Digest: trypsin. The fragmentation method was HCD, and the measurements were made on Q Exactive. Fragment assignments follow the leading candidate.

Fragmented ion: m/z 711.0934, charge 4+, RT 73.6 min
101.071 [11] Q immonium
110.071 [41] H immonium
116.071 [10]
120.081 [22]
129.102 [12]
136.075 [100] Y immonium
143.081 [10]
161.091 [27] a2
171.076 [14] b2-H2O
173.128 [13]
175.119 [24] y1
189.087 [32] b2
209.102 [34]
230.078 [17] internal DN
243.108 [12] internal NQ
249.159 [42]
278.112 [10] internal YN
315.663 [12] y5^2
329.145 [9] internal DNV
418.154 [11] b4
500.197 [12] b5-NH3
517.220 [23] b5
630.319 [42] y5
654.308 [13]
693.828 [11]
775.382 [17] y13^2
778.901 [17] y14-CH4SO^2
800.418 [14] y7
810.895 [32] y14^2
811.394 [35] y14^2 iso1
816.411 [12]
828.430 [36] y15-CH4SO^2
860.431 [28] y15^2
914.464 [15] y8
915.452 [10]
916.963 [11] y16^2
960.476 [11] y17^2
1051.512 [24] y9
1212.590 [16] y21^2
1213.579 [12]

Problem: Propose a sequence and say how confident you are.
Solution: {"TSDNVYNQSLVATM[Oxidation]IHHNGLPQTER": "99%"}

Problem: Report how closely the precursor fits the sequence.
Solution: -2.3 ppm, based on a calculated m/z of 711.0951.